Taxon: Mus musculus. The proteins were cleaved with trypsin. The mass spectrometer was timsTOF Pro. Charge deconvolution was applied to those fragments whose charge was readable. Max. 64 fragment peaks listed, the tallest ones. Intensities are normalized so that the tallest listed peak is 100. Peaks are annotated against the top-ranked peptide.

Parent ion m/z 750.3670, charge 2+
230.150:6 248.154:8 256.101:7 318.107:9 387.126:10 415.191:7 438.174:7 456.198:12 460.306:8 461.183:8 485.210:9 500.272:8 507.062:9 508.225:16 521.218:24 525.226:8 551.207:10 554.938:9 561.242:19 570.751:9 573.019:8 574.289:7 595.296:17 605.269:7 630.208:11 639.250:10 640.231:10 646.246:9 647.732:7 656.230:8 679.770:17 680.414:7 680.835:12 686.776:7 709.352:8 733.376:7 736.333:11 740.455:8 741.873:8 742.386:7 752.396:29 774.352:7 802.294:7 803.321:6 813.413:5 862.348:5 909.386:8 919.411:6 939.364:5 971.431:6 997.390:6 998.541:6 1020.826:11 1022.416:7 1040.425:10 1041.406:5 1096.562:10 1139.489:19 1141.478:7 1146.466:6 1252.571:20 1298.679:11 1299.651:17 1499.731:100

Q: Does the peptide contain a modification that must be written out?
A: No, nothing to report.

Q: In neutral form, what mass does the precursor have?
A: 1498.719 Da [(m/z − 1.00728) × 2].

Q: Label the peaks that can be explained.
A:
m/z 248.154: y2 +TK
m/z 460.306: y4 +VL
m/z 998.541: y8
m/z 318.107: b3 +MAD
m/z 639.250: b6 +SPH
m/z 939.364: b8 +YH
m/z 1040.425: b9 +T
m/z 1139.489: b10 +V
m/z 1252.571: b11 +L
m/z 230.150: y2-H2O
m/z 680.414: y6-H2O
m/z 387.126: b4-H2O
m/z 461.183: b8-H2O²⁺
m/z 1022.416: b9-H2O
m/z 561.242: b10-H2O²⁺
m/z 485.210: internal-SPHY

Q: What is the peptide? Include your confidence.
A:
1) MADSPHYHTVLTK (0.99)

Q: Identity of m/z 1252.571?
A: The peak at m/z 1252.571 is b11: the first 11 residues (MADSPHYHTVL), charge 1+.